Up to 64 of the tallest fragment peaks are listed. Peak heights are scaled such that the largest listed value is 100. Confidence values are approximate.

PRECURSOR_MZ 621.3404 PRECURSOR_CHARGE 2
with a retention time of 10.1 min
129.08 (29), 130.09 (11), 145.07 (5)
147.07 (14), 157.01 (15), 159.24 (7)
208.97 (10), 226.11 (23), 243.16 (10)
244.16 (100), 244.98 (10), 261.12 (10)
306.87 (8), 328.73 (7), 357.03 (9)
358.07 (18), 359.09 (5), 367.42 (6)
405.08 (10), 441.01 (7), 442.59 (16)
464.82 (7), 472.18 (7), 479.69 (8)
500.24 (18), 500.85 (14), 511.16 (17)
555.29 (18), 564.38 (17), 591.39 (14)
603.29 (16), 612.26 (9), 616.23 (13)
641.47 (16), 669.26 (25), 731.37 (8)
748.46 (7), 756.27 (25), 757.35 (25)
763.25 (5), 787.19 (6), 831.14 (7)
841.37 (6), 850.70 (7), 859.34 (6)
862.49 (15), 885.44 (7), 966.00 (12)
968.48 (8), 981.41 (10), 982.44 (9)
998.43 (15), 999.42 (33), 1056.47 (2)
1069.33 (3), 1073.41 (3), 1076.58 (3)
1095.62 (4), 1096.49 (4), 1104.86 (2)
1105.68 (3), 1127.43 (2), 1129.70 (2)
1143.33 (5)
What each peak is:
147.07 y1
244.16 y2
511.16 y5
669.26 y7
756.27 y8
442.59 y9^2
999.42 y10
500.24 y10^2
243.16 b2
358.07 b3
731.37 b7
885.44 b9
998.43 b10
1095.62 b11
129.08 y1-18
226.11 y2-18
555.29 b5-18
616.23 a6
357.03 y3 or b7-18^2
981.41 b10-17 or y10-18
612.26 precursor-18^2
359.09 b3 M+1
Best hit: LEDKSASPGLPK, near certain, 99%
Theoretical neutral mass: 1240.6663 Da
Mass error: -0.1 ppm
Matched intensity: 55%
Bond coverage: 8 of 11
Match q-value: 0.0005
Observed mass: 1240.666 Da
Order taken from the database: L1-E2, A6-S7, P8-G9

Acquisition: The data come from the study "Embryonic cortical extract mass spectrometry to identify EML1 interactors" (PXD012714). The sample was sourced from Mus musculus. Sample conditions: strain: Swiss; material: embryonic cerebral cortex lysate; time: embryonic day 13.5; extract: Strep-Tactin pull-down, on-bead tryptic digest. For digestion, trypsin was used. Instrument and fragmentation method: Orbitrap Fusion, HCD. Low-resolution MS/MS; allow 0.5 m/z on fragment masses.